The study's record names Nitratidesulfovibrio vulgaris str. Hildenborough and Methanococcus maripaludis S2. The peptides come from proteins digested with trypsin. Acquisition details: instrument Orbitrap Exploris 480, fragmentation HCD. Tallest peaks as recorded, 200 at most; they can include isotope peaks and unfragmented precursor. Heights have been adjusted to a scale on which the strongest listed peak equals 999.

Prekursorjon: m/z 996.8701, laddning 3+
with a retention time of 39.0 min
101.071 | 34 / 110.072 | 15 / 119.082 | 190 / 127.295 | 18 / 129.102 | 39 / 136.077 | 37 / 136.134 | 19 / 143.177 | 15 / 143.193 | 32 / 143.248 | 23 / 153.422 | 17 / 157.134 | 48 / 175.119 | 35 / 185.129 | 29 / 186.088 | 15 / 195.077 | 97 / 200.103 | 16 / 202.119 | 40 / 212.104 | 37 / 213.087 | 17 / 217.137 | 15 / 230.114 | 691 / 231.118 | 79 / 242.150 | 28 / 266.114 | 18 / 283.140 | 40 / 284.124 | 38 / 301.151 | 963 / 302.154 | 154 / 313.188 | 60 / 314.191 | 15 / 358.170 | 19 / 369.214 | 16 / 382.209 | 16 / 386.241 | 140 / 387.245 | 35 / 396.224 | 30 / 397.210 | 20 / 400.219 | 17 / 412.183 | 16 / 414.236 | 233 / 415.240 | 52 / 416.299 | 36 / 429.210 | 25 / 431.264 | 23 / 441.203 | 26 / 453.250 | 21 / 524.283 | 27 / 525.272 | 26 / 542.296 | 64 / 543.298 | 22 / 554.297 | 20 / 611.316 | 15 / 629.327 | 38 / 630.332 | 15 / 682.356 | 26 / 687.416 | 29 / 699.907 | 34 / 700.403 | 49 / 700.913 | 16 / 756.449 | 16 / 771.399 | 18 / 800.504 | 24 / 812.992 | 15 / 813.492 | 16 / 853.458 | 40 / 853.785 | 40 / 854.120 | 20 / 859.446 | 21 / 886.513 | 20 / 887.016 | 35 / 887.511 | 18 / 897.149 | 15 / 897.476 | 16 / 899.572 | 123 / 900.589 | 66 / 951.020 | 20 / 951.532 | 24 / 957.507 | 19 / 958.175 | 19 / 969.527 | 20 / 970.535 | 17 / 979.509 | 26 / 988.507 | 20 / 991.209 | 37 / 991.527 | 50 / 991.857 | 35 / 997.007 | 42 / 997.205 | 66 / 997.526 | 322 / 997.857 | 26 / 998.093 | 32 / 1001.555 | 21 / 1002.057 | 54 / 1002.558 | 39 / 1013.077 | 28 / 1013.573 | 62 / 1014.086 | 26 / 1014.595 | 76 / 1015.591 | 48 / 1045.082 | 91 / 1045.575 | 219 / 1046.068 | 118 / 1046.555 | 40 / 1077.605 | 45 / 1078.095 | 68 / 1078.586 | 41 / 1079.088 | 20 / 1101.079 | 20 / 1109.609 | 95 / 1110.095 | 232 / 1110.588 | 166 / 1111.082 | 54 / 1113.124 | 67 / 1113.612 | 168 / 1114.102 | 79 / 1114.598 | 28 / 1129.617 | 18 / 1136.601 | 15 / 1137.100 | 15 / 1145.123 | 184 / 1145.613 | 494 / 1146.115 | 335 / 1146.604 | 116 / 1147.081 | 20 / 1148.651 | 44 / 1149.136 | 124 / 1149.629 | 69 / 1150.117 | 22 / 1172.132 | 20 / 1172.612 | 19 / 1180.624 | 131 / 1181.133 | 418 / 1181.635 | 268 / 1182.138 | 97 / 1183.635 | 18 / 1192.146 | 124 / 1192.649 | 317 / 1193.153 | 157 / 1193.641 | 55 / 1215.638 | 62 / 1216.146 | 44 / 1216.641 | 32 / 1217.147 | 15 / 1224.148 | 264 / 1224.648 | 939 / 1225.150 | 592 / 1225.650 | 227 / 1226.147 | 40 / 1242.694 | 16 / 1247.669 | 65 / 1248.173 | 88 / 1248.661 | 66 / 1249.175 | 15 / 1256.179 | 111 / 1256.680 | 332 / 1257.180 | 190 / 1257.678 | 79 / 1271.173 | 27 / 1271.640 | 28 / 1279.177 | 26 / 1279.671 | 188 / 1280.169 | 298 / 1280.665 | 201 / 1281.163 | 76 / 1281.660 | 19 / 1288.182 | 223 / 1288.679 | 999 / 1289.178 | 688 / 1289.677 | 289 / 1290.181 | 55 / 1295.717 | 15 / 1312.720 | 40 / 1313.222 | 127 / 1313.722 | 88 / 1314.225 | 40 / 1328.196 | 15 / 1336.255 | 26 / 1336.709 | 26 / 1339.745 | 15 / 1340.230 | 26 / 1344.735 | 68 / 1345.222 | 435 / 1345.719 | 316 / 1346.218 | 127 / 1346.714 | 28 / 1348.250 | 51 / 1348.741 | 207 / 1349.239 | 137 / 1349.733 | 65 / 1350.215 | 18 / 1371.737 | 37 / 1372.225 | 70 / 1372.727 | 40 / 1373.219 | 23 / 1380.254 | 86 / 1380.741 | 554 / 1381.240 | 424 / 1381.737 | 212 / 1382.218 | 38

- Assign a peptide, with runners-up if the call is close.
  TQAIQSAAESTEM(ox)LLRIDDVIAAEKLR (prob. 99%)

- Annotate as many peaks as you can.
  immonium Q = 101.071, y(1) = 175.119, a(2) = 202.119, b(2)-H2O = 212.104, b(2)-NH3 = 213.087, b(2) = 230.114, b(2) M+1 = 231.118, b(3)-H2O = 283.140, b(3)-NH3 = 284.124, b(3) = 301.151, b(3) M+1 = 302.154, int(QAI) = 313.188, int(QAI) M+1 = 314.191, int(QSAA) = 358.170, a(4) = 386.241, a(4) M+1 = 387.245, b(4)-H2O = 396.224, b(4)-NH3 = 397.210, int(AIQS) = 400.219, b(4) = 414.236, b(4) M+1 = 415.240, y(3) = 416.299, b(5)-H2O = 524.283, b(5)-NH3 = 525.272, b(5) = 542.296, b(5) M+1 = 543.298, b(6)-H2O = 611.316, b(6) = 629.327, b(6) M+1 = 630.332, b(7)-H2O = 682.356, y(6) = 687.416, y(12)^2+ = 699.907, y(12)^2+ M+1 = 700.403, y(13)^2+ = 756.449, b(8) = 771.399, y(7) = 800.504, y(14)^2+ = 812.992, y(14)^2+ M+1 = 813.492, y(15)^2+ = 886.513, y(15)^2+ M+1 = 887.016, y(15)^2+ M+2 = 887.511, y(8) = 899.572, y(16)^2+ = 951.020, y(17)^2+ = 1001.555, y(18)-CH4SO^2+ = 1013.077, y(18)-CH4SO^2+ M+1 = 1013.573, y(9) = 1014.595, y(9) M+1 = 1015.591, y(18)^2+ = 1045.082, y(18)^2+ M+1 = 1045.575, y(18)^2+ M+2 = 1046.068, y(19)-NH3^2+ = 1101.079, y(19)^2+ = 1109.609, y(10) = 1129.617, y(20)-NH3^2+ = 1136.601, y(20)-NH3^2+ M+1 = 1137.100, y(20)^2+ = 1145.123, y(21)-NH3^2+ = 1172.132, y(21)^2+ = 1180.624, y(22)-CH4SO^2+ = 1192.146, y(22)-CH4SO^2+ M+1 = 1192.649, y(22)-CH4SO^2+ M+2 = 1193.153, y(22)-NH3^2+ = 1215.638, y(22)-NH3^2+ M+1 = 1216.146, y(22)-NH3^2+ M+2 = 1216.641, y(22)-NH3^2+ M+3 = 1217.147, y(22)^2+ = 1224.148, y(11) = 1242.694, y(23)-CH4SO^2+ = 1256.179, y(23)-H2O^2+ = 1279.177, y(23)-NH3^2+ = 1279.671, y(23)-NH3^2+ M+1 = 1280.169, y(23)-NH3^2+ M+2 = 1280.665, y(23)-NH3^2+ M+3 = 1281.163, y(23)^2+ = 1288.182, y(24)-CH4SO^2+ = 1312.720, y(24)^2+ = 1344.735, y(25)-NH3^2+ = 1371.737, y(25)^2+ = 1380.254

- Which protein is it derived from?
  Thermosome subunit (H0S71_04300, A0A7J9S155, Methanococcus maripaludis), residues 496 to 522 (other genes whose proteins hold it: 3).

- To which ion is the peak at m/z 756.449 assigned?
  m/z 756.449 corresponds to y(13)^2+, i.e. the last 13 residues (LRIDDVIAAEKLR), charge 2+.

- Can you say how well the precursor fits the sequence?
  Theoretical m/z = 996.8605, thus error = +9.6 ppm.